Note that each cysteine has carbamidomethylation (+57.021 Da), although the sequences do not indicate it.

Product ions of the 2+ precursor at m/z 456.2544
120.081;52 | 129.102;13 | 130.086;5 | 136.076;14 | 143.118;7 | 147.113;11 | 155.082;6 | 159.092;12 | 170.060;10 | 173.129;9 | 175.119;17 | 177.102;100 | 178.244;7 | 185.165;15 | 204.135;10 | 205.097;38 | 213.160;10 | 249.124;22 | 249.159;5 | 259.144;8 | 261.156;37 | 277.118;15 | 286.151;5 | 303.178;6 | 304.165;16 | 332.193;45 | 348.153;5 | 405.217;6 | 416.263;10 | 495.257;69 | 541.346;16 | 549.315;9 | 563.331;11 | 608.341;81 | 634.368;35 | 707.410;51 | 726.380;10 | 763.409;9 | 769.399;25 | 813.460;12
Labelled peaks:
120.081  immonium F
129.102  y1-H2O
130.086  y1-NH3
136.076  immonium Y
147.113  y1
177.102  a2
185.165  VL-CO internal
204.135  y2
205.097  b2
213.160  VL internal
261.156  y3
304.165  b3
332.193  y4
405.217  LYAG internal
495.257  y5
608.341  y6
707.410  y7
Likeliest peptide: GFVLYAGGK
Confidence: 99%
Chemical formula: C44H66N10O11 | Theoretical neutral mass: 910.4913 Da | Backbone bonds with an ion: 7 of 8 | Neutral mass: 910.494 Da
Probable co-eluting peptide: FEAFIAGR/2 at m/z 455.74, with y1 175.119, b2 277.118, y3 303.178, b3 348.153, y4 416.263, y5 563.331, y6 634.368, y7 763.409

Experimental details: The sample is from Moorella thermoacetica ATCC 39073. Experimental condition: strain: ATCC 39073. Digestion enzyme: trypsin. Fragmentation: HCD; instrument: Orbitrap Fusion Lumos.